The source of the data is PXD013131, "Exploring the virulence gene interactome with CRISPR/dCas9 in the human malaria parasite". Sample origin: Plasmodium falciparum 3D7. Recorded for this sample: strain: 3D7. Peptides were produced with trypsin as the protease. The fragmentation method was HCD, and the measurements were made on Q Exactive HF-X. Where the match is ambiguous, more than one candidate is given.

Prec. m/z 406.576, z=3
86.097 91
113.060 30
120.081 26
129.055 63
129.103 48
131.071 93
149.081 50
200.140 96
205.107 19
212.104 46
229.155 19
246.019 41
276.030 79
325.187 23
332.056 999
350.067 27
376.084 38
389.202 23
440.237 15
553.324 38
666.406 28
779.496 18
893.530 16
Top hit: NIPNIIIHQR, probability 0.98
Backbone bonds with an ion: 5 of 9; Observed mass: 1216.706 Da; Order not shown by the fragments: N1-P3, H8-R10
Identified fragments: 440.24 [y(3)], 553.32 [y(4)], 666.41 [y(5)], 779.50 [y(6)], 893.53 [y(7)], 325.19 [b(3)], 200.14 [a(2)], 86.10 [immonium L/I]